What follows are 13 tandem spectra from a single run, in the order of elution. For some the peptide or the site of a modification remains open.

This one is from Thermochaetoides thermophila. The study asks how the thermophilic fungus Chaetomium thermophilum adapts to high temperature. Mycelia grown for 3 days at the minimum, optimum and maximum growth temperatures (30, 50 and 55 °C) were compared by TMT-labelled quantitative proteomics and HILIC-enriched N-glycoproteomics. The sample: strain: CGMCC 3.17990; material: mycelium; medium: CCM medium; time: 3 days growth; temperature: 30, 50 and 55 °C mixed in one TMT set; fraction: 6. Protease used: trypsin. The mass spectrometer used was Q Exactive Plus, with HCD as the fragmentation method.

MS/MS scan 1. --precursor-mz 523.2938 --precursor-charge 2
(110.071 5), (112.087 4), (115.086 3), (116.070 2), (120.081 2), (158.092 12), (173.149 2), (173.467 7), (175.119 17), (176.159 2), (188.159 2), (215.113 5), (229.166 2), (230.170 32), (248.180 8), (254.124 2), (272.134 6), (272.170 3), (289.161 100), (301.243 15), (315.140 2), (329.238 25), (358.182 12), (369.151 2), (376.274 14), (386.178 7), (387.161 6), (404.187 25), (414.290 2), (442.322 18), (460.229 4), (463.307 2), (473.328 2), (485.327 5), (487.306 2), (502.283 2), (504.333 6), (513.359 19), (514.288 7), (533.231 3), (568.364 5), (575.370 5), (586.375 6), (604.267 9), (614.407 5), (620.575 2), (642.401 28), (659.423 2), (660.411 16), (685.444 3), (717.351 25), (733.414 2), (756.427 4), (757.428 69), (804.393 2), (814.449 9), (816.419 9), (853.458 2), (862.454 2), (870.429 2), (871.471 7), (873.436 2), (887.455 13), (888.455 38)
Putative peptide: [+229.1629]-VLAEN[+0.9840]GGR (99%)
Intensity explained: 69%
Backbone bonds with an ion: 7 of 7
Fragment matches: imm. R-NH3 at 112.087, y1-NH3 at 158.092, y1 at 175.119, y2-NH3 at 215.113, intact tag at 230.170, y3-NH3 at 272.134, y3 at 289.161, a1 at 301.243, b1 at 329.238, y4-H2O at 386.178, y4-NH3 at 387.161, y4 at 404.187, b2 at 442.322, b3 at 513.359, prec-H2O(2+) at 514.288, y5 at 533.231, y6 at 604.267, a4 at 614.407, b4 at 642.401, y7 at 717.351, b5 at 757.428, b6 at 814.449, b7-H2O at 853.458, b7 at 871.471

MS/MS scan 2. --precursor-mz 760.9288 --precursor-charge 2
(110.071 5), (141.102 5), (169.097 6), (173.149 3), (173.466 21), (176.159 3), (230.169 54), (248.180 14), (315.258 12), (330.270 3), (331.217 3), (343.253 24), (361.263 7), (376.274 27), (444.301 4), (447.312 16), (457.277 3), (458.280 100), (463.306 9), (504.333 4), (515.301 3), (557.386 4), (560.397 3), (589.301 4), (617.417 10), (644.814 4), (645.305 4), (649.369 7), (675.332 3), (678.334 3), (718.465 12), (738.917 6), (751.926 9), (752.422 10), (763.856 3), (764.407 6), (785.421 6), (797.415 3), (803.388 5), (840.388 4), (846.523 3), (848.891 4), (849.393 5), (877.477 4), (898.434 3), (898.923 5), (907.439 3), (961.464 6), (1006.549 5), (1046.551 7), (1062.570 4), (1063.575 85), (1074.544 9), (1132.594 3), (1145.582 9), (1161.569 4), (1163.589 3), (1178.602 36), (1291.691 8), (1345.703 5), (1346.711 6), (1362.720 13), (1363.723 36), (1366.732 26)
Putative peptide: [+229.1629]-LN[+0.9840]GC[+57.0215]QTGLAK[+229.1629] (99%)
Intensity explained: 62%
Backbone bonds with an ion: 9 of 9
Fragment matches: intact tag at 230.169, a1 at 315.258, b1 at 343.253, y1 at 376.274, y2 at 447.312, b2 at 458.280, b3 at 515.301, y3 at 560.397, y4 at 617.417, b4 at 675.332, y5 at 718.465, prec-H2O(2+) at 751.926, prec-H2O(2+) isotope at 752.422, b5 at 803.388, y6 at 846.523, b7 at 961.464, y7 at 1006.549, y8-NH3 at 1046.551, y8 at 1063.575, b8 at 1074.544, b9 at 1145.582, y9-NH3 at 1161.569, y9 at 1178.602

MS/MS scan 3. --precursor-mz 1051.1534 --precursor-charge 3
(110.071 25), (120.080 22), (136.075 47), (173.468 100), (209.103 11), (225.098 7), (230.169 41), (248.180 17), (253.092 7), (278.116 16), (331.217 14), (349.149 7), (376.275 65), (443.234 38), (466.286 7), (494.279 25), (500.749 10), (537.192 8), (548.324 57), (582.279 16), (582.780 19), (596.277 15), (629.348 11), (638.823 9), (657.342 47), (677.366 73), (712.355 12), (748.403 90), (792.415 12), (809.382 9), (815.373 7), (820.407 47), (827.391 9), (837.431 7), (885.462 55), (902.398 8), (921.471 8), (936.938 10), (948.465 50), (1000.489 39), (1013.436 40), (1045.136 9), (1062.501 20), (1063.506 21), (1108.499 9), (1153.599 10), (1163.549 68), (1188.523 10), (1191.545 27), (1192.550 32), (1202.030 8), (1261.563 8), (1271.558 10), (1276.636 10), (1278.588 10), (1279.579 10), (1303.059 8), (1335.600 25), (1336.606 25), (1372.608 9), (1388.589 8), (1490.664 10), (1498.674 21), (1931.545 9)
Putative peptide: [+229.1629]-TYYYQNESGYGGDFIYDHAEGDK[+229.1629] picked at isotope +1 (99%)
Intensity explained: 77%
Backbone bonds with an ion: 19 of 22
Fragment matches: imm. H at 110.071, imm. F at 120.080, imm. Y at 136.075, int HA at 209.103, int DH-CO at 225.098, intact tag at 230.169, int DH at 253.092, b1 at 331.217, y1 at 376.275, y6(2+) at 443.234, a2 at 466.286, b2 at 494.279, y7(2+) at 500.749, y3 at 548.324, y8(2+) at 582.279, y8(2+) isotope at 582.780, a3 at 629.348, y9(2+) at 638.823, b3 at 657.342, y4 at 677.366, y10(2+) at 712.355, y5 at 748.403, a4 at 792.415, b4 at 820.407, y6 at 885.462, y15(2+) at 936.938, b5 at 948.465, y7 at 1000.489, prec-NH3(3+) at 1045.136, b6 at 1062.501, b6 isotope at 1063.506, y8 at 1163.549, b7 at 1191.545, b7 isotope at 1192.550, b18(2+) at 1202.030, b8-NH3 at 1261.563, y9 at 1276.636, b8 at 1278.588, b9 at 1335.600, b9 isotope at 1336.606, b10 at 1498.674

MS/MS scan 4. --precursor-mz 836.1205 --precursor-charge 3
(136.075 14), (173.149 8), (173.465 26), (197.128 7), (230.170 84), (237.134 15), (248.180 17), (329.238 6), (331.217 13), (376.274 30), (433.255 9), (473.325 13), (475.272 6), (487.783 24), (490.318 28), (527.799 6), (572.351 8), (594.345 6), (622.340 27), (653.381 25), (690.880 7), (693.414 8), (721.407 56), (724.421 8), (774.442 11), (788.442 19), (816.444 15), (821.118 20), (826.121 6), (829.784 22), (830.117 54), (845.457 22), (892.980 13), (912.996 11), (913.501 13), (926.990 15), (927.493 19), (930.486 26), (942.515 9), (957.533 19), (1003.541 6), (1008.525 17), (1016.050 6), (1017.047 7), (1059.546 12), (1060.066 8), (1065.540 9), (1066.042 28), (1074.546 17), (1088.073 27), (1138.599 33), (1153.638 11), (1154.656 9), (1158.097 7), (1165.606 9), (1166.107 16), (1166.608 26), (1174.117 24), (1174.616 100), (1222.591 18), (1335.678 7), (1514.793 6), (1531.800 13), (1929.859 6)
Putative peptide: [+229.1629]-TGSFVPRPVIYENYYNK[+229.1629] picked at isotope +1 (99%)
Intensity explained: 59%
Backbone bonds with an ion: 12 of 16
Fragment matches: imm. Y at 136.075, int VP at 197.128, intact tag at 230.170, b1 at 331.217, y1 at 376.274, b3 at 475.272, b7(2+) at 487.783, y2 at 490.318, b8-NH3(2+) at 527.799, a4 at 594.345, b4 at 622.340, y3 at 653.381, a5 at 693.414, b5 at 721.407, b12(2+) at 788.442, y4 at 816.444, prec-H2O(3+) at 829.784, prec-NH3(3+) at 830.117, b13(2+) at 845.457, y12(2+) at 892.980, b14(2+) at 926.990, b14(2+) isotope at 927.493, y5 at 930.486, y13(2+) at 942.515, b7-NH3 at 957.533, b15(2+) at 1008.525, y14(2+) at 1016.050, b16(2+) at 1065.540, b16(2+) isotope at 1066.042, y16(2+) at 1088.073, y7 at 1222.591, y8 at 1335.678, y10 at 1531.800

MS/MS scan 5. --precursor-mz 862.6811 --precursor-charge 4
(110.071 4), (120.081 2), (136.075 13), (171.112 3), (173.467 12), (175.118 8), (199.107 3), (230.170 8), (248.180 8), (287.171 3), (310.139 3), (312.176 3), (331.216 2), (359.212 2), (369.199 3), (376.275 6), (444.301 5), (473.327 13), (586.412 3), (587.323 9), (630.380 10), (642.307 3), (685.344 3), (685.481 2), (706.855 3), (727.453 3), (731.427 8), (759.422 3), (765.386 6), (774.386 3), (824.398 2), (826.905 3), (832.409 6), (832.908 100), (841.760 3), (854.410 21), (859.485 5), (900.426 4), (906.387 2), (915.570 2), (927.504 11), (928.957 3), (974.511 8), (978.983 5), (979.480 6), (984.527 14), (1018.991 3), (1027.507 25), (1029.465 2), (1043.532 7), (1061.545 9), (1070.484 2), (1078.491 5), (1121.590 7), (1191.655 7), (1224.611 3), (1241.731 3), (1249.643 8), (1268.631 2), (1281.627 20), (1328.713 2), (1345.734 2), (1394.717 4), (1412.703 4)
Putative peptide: [+229.1629]-TLWTQDSYGIPTESNLYGAHPIYLEH[+57.0215]R (60%); [+229.1629]-TLWTQDSYGIPTESNLYGAHPIYLE[+57.0215]HR (10%)
Fragment matches (best match): imm. H at 110.071, imm. Y at 136.075, y1 at 175.118, intact tag at 230.170, b1 at 331.216, y2 at 369.199, b2 at 444.301, b3 at 630.380, int PTESNL at 642.307, y17(3+) at 685.344, y11(2+) at 706.855, b4 at 731.427, y5 at 774.386, b5 at 859.485, b6 at 974.511, y16(2+) at 978.983, y16(2+) isotope at 979.480, y7 at 984.527, y17-NH3(2+) at 1018.991, y17(2+) at 1027.507, b7-H2O at 1043.532, b7 at 1061.545, y8 at 1121.590, b8 at 1224.611, y10 at 1249.643, b9 at 1281.627, b10 at 1394.717, y11 at 1412.703

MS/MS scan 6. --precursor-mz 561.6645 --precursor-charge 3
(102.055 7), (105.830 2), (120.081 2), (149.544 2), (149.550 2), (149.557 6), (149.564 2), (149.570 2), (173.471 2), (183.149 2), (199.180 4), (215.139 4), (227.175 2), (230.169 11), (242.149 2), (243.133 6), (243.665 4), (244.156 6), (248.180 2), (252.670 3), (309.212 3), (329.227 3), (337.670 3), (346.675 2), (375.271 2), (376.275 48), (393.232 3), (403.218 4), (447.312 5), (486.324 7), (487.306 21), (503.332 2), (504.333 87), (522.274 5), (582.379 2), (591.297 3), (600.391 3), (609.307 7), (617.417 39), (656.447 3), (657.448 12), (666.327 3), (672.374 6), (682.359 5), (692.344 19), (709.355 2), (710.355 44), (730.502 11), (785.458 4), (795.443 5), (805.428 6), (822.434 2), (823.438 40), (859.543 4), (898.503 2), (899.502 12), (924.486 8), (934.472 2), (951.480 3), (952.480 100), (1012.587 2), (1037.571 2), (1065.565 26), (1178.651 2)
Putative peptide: [+229.1629]-YESTLELLQK[+229.1629] picked at isotope +1 (99%)
Intensity explained: 84%
Backbone bonds with an ion: 9 of 9
Fragment matches: imm. E at 102.055, int LL-CO at 199.180, int TL at 215.139, int LL at 227.175, intact tag at 230.169, int LQ at 242.149, int LE at 243.133, y2-NH3(2+) at 244.156, y2(2+) at 252.670, y3(2+) at 309.212, y1 at 376.275, b1 at 393.232, y2-H2O at 486.324, y2-NH3 at 487.306, y2 at 504.333, b2 at 522.274, b3-H2O at 591.297, y3-NH3 at 600.391, b3 at 609.307, y3 at 617.417, a4 at 682.359, b4-H2O at 692.344, b4 at 710.355, y4 at 730.502, a5 at 795.443, b5-H2O at 805.428, b5 at 823.438, y5 at 859.543, a6 at 924.486, b6-H2O at 934.472, b6 at 952.480, a7 at 1037.571, b7 at 1065.565, b8 at 1178.651

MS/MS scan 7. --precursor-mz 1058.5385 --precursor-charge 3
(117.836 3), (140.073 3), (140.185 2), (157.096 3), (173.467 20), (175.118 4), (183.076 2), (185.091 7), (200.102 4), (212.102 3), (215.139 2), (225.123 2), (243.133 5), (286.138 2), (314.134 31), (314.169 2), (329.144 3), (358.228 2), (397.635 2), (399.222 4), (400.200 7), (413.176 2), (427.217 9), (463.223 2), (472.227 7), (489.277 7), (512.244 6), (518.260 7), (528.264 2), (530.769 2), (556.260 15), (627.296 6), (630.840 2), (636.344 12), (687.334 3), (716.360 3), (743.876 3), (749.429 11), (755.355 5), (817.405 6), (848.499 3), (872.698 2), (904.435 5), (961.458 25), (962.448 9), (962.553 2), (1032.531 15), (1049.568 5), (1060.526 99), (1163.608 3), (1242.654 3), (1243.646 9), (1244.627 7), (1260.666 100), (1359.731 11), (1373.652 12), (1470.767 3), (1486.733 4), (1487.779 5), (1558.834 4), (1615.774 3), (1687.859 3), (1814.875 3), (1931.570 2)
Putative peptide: [+229.1629]-GAC[+57.0215]PTTSGVP[+15.9949]AEIEAQVPNSNVIFSNIR (75%)
Fragment matches: int GV at 157.096, y1 at 175.118, int P[+15.9949]A at 185.091, int AQ at 200.102, int PN at 212.102, int EI-CO at 215.139, int EI-H2O at 225.123, int EI at 243.133, int P[+15.9949]AE at 314.134, int AEI at 314.169, int EAQ at 329.144, b2 at 358.228, int PNSN at 413.176, int P[+15.9949]AEI at 427.217, y4 at 489.277, int PNSNV at 512.244, b3 at 518.260, int P[+15.9949]AEIE at 556.260, int P[+15.9949]AEIEA at 627.296, y11(2+) at 630.840, y5 at 636.344, b5 at 716.360, y6 at 749.429, b6 at 817.405, y7 at 848.499, b7 at 904.435, b8 at 961.458, y9-NH3 at 1032.531, y9 at 1049.568, b9 at 1060.526, y10 at 1163.608, y11-H2O at 1242.654, y11-NH3 at 1243.646, y11 at 1260.666, y12 at 1359.731, b12 at 1373.652, y13-NH3 at 1470.767, b13 at 1486.733, y13 at 1487.779, y14 at 1558.834, b14 at 1615.774, y15 at 1687.859, b16 at 1814.875

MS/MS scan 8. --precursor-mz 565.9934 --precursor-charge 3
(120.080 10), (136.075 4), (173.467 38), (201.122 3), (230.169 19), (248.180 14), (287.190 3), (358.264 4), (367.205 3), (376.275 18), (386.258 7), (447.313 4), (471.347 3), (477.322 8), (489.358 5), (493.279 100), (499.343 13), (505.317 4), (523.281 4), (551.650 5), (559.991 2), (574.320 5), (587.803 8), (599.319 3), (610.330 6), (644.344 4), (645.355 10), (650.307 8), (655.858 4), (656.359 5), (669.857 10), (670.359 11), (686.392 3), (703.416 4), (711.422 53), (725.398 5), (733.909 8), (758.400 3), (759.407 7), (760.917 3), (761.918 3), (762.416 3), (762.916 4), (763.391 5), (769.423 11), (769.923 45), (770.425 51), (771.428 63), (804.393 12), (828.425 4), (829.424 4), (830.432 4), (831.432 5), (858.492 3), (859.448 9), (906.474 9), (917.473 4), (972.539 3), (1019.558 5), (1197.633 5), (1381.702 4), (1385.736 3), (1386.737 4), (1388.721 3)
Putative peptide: [+229.1629]-GVLPDFLPETK[+229.1629] and a sodium ion in place of a proton (+21.982 Da), position not fixed by the fragments (90%)
Fragment matches: imm. F at 120.080, intact tag at 230.169, b1 at 287.190, a2 at 358.264, y1 at 376.275, b2 at 386.258, a3 at 471.347, y2 at 477.322, y6(2+) at 493.279, b3 at 499.343, prec-H2O(3+) at 559.991, y8(2+) at 599.319, y3-H2O at 610.330, y9(2+) at 655.858, y9(2+) isotope at 656.359, b5 at 711.422, y4 at 725.398, b6 at 858.492, y8 at 1197.633

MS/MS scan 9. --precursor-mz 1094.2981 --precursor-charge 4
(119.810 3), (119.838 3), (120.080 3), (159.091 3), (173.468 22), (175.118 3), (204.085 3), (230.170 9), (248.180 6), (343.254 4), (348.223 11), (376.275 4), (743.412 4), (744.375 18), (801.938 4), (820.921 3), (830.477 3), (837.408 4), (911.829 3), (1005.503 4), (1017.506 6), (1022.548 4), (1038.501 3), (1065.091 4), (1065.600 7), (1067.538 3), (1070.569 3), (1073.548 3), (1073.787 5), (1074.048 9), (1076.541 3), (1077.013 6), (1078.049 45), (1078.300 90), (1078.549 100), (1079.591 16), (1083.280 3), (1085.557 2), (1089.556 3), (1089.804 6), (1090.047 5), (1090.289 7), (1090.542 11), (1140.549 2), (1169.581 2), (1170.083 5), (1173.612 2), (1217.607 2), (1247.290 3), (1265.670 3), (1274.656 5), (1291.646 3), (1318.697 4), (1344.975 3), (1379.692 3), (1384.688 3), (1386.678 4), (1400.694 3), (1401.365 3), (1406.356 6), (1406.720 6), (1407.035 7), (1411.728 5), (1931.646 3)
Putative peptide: [+229.1629]-LTESGLSITEWRPVTGSLPPM[+15.9949]SDADWQSEFDK[+229.1629]YR picked at isotope +1 (90%)
Intensity explained: 58%
Backbone bonds with an ion: 10 of 33
Fragment matches: imm. F at 120.080, imm. W at 159.091, y1 at 175.118, intact tag at 230.170, b1 at 343.254, y3(2+) at 348.223, y9(2+) at 744.375, b12(2+) at 801.938, b6 at 830.477, y11(2+) at 837.408, b17(2+) at 1022.548, y24(3+) at 1038.501, b18-NH3(2+) at 1070.569, prec-CH4SO(4+) at 1078.049, prec-CH4SO(4+) isotope at 1078.300, prec-CH4SO(4+) 2nd isotope at 1078.549, y7 at 1173.612

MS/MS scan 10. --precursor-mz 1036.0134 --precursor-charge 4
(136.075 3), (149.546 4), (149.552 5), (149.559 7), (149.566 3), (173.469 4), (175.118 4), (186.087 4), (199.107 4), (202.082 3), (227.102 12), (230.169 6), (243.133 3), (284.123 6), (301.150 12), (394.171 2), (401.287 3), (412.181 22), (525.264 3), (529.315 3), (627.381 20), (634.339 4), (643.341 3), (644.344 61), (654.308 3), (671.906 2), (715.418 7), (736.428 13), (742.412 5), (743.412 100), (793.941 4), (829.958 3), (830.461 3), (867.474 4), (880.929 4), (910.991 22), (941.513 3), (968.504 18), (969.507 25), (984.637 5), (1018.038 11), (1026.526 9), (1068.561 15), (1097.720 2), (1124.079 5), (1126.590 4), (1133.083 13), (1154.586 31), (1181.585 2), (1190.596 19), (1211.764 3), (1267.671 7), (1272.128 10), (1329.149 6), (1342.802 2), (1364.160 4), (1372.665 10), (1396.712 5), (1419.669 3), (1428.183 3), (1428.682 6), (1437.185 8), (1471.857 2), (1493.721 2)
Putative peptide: [+229.1629]-GLEDVPEGQIESNYDETVDSFDEMNLK[+229.1629]PELLR picked at isotope +1 (99%)
Intensity explained: 90%
Backbone bonds with an ion: 26 of 31
Fragment matches: imm. Y at 136.075, y1 at 175.118, int GQ at 186.087, int PE-CO at 199.107, int SN at 202.082, int PE at 227.102, intact tag at 230.169, int LE at 243.133, int PEG at 284.123, y3 at 401.287, int PEGQ at 412.181, int PEGQI at 525.264, b3 at 529.315, y5 at 627.381, b4 at 644.344, int PEGQIE at 654.308, y9(2+) at 671.906, a5 at 715.418, y10(2+) at 736.428, b5 at 743.412, y11(2+) at 793.941, y12(2+) at 867.474, y13(2+) at 910.991, a7 at 941.513, y14(2+) at 968.504, b7 at 969.507, y6 at 984.637, y15(2+) at 1018.038, b8 at 1026.526, y16(2+) at 1068.561, y7 at 1097.720, y17-H2O(2+) at 1124.079, a9 at 1126.590, y17(2+) at 1133.083, b9 at 1154.586, y18-H2O(2+) at 1181.585, y18(2+) at 1190.596, y8 at 1211.764, b10 at 1267.671, y19(2+) at 1272.128, y20(2+) at 1329.149, y9 at 1342.802, y21-NH3(2+) at 1364.160, y21(2+) at 1372.665, b11 at 1396.712, y22-H2O(2+) at 1428.183, y22-NH3(2+) at 1428.682, y22(2+) at 1437.185, y10 at 1471.857, y23(2+) at 1493.721

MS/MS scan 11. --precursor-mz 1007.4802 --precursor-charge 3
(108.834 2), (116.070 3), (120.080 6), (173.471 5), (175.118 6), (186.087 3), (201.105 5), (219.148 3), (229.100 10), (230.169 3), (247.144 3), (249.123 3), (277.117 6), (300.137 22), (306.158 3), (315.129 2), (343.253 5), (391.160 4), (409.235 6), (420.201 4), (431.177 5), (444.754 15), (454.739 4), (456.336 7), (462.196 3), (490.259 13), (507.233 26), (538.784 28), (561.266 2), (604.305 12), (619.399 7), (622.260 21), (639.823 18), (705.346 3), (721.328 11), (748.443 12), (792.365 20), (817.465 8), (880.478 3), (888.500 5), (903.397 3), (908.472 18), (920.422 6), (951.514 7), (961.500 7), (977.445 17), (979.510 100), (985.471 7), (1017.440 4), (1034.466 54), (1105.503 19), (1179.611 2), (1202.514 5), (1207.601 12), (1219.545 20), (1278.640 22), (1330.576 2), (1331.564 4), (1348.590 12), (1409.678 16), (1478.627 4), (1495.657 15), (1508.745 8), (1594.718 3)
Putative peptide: [+229.1629]-ILYEC[+57.0215]APMAM[+15.9949]VFENAGGQAVDSNMR picked at isotope +1 (90%)
Intensity explained: 77%
Backbone bonds with an ion: 23 of 24
Fragment matches: imm. F at 120.080, y1 at 175.118, int NA at 186.087, int PM-CO at 201.105, int VF-CO at 219.148, int PM at 229.100, intact tag at 230.169, int VF at 247.144, int FE-CO at 249.123, int FE at 277.117, int APM at 300.137, y2 at 306.158, int ENA at 315.129, b1 at 343.253, int FEN at 391.160, y3 at 420.201, b2 at 456.336, int FENA at 462.196, y4 at 507.233, b3 at 619.399, y5 at 622.260, y6 at 721.328, b4 at 748.443, y7 at 792.365, a5 at 880.478, y8-NH3 at 903.397, b5 at 908.472, y8 at 920.422, a6 at 951.514, b6-H2O at 961.500, y9 at 977.445, b6 at 979.510, y10-NH3 at 1017.440, y10 at 1034.466, y11 at 1105.503, a8 at 1179.611, y12-NH3 at 1202.514, b8 at 1207.601, y12 at 1219.545, b9 at 1278.640, y13-H2O at 1330.576, y13-NH3 at 1331.564, y13 at 1348.590, y14-NH3 at 1478.627, y14 at 1495.657, y15 at 1594.718

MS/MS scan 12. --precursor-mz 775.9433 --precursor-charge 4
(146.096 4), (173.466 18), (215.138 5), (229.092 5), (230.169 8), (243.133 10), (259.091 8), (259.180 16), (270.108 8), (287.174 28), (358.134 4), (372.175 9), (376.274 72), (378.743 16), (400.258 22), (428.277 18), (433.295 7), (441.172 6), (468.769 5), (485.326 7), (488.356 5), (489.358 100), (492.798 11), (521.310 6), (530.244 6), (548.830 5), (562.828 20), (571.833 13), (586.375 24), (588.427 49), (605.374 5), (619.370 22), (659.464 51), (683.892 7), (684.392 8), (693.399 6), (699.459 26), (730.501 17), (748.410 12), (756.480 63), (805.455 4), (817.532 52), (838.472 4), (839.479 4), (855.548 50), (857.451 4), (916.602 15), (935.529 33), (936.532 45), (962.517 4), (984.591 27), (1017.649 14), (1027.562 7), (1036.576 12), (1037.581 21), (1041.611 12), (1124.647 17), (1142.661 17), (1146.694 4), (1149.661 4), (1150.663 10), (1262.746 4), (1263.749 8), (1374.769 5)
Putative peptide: [+229.1629]-LAATIGVEGTLEELVNNETVSAAVLK[+229.1629] picked at isotope +1 (98%)
Intensity explained: 60%
Backbone bonds with an ion: 18 of 25
Fragment matches: int TI at 215.138, int NN at 229.092, intact tag at 230.169, int LE at 243.133, int EE at 259.091, int NNE at 358.134, int LEE at 372.175, y1 at 376.274, b3 at 485.326, y2 at 489.358, b4 at 586.375, y3 at 588.427, y4 at 659.464, b5 at 699.459, y5 at 730.501, b6 at 756.480, y6 at 817.532, b7 at 855.548, y7 at 916.602, b8 at 984.591, y8 at 1017.649, b9 at 1041.611, b10-H2O at 1124.647, b10 at 1142.661, y9 at 1146.694, y11 at 1374.769

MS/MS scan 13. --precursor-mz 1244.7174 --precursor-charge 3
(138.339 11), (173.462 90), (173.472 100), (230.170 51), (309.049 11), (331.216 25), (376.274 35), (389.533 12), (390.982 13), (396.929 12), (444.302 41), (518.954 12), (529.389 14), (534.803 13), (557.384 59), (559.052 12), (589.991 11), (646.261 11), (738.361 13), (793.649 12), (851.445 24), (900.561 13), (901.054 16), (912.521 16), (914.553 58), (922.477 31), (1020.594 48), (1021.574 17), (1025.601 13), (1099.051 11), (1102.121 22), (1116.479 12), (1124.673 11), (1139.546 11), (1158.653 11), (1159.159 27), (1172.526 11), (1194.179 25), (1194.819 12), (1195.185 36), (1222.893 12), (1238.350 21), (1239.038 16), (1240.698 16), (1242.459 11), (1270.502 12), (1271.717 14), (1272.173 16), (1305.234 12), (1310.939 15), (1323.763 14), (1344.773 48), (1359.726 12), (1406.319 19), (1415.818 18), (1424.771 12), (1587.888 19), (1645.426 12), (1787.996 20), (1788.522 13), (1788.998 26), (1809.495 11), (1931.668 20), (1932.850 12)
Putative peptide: [+229.1629]-TILPEELVQAFK[+229.1629]PDYIAPLVLALC[+57.0215]SDK[+229.1629] picked at isotope +1 (99%)
Intensity explained: 45%
Backbone bonds with an ion: 16 of 26
Fragment matches: intact tag at 230.170, b1 at 331.216, y1 at 376.274, b2 at 444.302, a3 at 529.389, b3 at 557.384, y4 at 738.361, y5 at 851.445, b6 at 912.521, b12(2+) at 914.553, y6 at 922.477, b14(2+) at 1020.594, b7 at 1025.601, b15(2+) at 1102.121, b8 at 1124.673, b16(2+) at 1158.653, b16(2+) isotope at 1159.159, b17(2+) at 1194.179, b10 at 1323.763, y10 at 1344.773, y11 at 1415.818, y24(2+) at 1587.888